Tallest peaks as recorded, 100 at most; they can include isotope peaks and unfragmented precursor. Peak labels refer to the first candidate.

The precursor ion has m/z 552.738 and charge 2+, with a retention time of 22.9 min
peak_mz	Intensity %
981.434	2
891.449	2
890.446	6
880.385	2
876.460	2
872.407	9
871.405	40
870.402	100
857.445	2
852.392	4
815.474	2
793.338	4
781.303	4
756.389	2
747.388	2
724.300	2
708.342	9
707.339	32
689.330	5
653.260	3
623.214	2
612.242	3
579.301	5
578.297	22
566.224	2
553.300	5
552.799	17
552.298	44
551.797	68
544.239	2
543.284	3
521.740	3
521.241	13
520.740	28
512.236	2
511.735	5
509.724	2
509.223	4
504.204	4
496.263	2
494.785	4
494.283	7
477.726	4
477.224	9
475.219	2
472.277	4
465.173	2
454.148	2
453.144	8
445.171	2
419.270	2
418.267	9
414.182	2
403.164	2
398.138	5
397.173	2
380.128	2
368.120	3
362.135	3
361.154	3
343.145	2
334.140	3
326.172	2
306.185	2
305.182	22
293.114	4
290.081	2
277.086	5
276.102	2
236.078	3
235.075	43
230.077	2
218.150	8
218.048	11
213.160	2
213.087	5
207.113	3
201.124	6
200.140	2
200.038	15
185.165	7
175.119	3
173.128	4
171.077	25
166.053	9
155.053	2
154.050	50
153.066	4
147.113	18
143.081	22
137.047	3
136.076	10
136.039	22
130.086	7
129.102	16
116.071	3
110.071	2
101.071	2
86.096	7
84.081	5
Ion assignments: 84.081 -> imm K-NH3, 86.096 -> imm L/I, 129.102 -> y1-H2O+, 130.086 -> y1-NH3+, 136.076 -> imm Y, 147.113 -> y1+, 171.077 -> b2-CH4SO+, 200.140 -> y2-H2O+, 201.124 -> y2-NH3+, 218.150 -> y2+, 235.075 -> b2+, 236.078 -> b2+ isotope, 290.081 -> internal-EC(+57.02), 293.114 -> internal-YE, 305.182 -> y3+, 306.185 -> y3+ isotope, 334.140 -> b3-CH4SO+, 343.145 -> internal-C(+57.02)LS-H2O, 361.154 -> internal-C(+57.02)LS, 380.128 -> b3-H2O+, 398.138 -> b3+, 403.164 -> internal-EC(+57.02)L, 418.267 -> y4+, 419.270 -> y4+ isotope, 453.144 -> internal-YEC(+57.02), 454.148 -> internal-YEC(+57.02) isotope, 477.224 -> y8-CH4SO++, 477.726 -> y8-CH4SO++ isotope, 509.223 -> y8++, 509.724 -> y8++ isotope, 520.740 -> precursor-CH4SO++, 521.241 -> precursor-CH4SO++ isotope, 521.740 -> precursor-CH4SO++ 2nd isotope, 578.297 -> y5+, 579.301 -> y5+ isotope, 623.214 -> b5-CH4SO+, 689.330 -> y6-H2O+, 707.339 -> y6+, 708.342 -> y6+ isotope, 852.392 -> y7-H2O+, 870.402 -> y7+, 871.405 -> y7+ isotope, 872.407 -> y7+ 2nd isotope
Peptide: SM(+15.99)YEC(+57.02)LSAK
Confidence: high
PTMs: oxidation on M2 and carbamidomethylation on C5
Chemical formula: C45H73N11O17S2
Monoisotopic mass: 1103.4627 Da
Matched intensity: 56%
Precursor neutral mass: 1103.461 Da

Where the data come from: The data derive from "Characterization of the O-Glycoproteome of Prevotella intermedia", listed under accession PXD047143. The biological material was derived from Prevotella intermedia ATCC 25611 = DSM 20706. Conditions of this sample: strain: ATCC 25611. Proteolysis was carried out with trypsin. The measurements were made on Orbitrap Fusion Lumos.